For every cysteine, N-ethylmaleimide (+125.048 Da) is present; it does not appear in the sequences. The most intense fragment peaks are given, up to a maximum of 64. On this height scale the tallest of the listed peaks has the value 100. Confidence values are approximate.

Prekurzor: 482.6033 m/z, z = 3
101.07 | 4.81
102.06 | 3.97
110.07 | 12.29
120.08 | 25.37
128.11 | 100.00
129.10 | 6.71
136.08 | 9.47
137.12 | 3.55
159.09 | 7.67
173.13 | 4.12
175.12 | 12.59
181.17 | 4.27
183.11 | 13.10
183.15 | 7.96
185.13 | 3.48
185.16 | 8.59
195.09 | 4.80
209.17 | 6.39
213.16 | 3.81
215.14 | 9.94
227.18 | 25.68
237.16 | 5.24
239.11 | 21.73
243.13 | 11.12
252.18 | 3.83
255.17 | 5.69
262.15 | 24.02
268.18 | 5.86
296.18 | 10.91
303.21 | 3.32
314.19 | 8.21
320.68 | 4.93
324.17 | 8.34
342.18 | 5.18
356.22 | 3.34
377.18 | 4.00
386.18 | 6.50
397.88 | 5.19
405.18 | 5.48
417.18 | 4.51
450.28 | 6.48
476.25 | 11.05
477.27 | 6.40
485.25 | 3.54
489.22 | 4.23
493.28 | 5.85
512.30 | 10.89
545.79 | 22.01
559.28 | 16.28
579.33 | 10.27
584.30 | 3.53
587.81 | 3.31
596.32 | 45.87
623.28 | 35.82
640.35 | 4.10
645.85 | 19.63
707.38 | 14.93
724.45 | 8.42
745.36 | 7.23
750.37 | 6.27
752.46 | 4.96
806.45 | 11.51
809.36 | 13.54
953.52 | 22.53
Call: (ac)-LVTHFVQEFKR [0.80]
Neutral mass: 1444.788 Da
Assignments:
101.07 | 4.81 [imm. Q]
102.06 | 3.97 [imm. E]
110.07 | 12.29 [imm. H]
120.08 | 25.37 [imm. F]
128.11 | 100.00 [a1]
129.10 | 6.71 [unassigned]
136.08 | 9.47 [unassigned]
137.12 | 3.55 [unassigned]
159.09 | 7.67 [unassigned]
173.13 | 4.12 [unassigned]
175.12 | 12.59 [y1]
181.17 | 4.27 [unassigned]
183.11 | 13.10 [unassigned]
183.15 | 7.96 [unassigned]
185.13 | 3.48 [unassigned]
185.16 | 8.59 [unassigned]
195.09 | 4.80 [unassigned]
209.17 | 6.39 [unassigned]
213.16 | 3.81 [unassigned]
215.14 | 9.94 [unassigned]
227.18 | 25.68 [a2]
237.16 | 5.24 [b2-H2O]
239.11 | 21.73 [int TH]
243.13 | 11.12 [unassigned]
252.18 | 3.83 [unassigned]
255.17 | 5.69 [b2]
262.15 | 24.02 [unassigned]
268.18 | 5.86 [unassigned]
296.18 | 10.91 [unassigned]
303.21 | 3.32 [y2]
314.19 | 8.21 [unassigned]
320.68 | 4.93 [b5^2]
324.17 | 8.34 [unassigned]
342.18 | 5.18 [unassigned]
356.22 | 3.34 [b3]
377.18 | 4.00 [unassigned]
386.18 | 6.50 [int THF]
397.88 | 5.19 [y9^3]
405.18 | 5.48 [unassigned]
417.18 | 4.51 [unassigned]
450.28 | 6.48 [y3]
476.25 | 11.05 [unassigned]
477.27 | 6.40 [y7^2]
485.25 | 3.54 [int VTHF]
489.22 | 4.23 [unassigned]
493.28 | 5.85 [b4]
512.30 | 10.89 [unassigned]
545.79 | 22.01 [y8^2]
559.28 | 16.28 [unassigned]
579.33 | 10.27 [y4]
584.30 | 3.53 [unassigned]
587.81 | 3.31 [y9-NH3^2]
596.32 | 45.87 [y9^2]
623.28 | 35.82 [unassigned]
640.35 | 4.10 [b5]
645.85 | 19.63 [y10^2]
707.38 | 14.93 [y5]
724.45 | 8.42 [unassigned]
745.36 | 7.23 [unassigned]
750.37 | 6.27 [unassigned]
752.46 | 4.96 [unassigned]
806.45 | 11.51 [y6]
809.36 | 13.54 [unassigned]
953.52 | 22.53 [y7]

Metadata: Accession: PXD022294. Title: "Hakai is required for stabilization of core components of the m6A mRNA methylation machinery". This sample is of Drosophila melanogaster origin. The study asks how the E3 ubiquitin ligase Hakai contributes to the m6A mRNA methyltransferase complex in Drosophila S2R+ cells. Proteome analyses compared Hakai-depleted cells with lacZ dsRNA control cells using SILAC forward and reverse label swaps, and label-free proteomes were acquired for control knockdowns. Recorded for this sample: strain: S2R+; material: cells; silac mix: Hakai knockdown (heavy) vs lacZ control knockdown (light), forward. Digestion enzyme: trypsin. Note that the data were acquired on Q Exactive Plus with HCD fragmentation.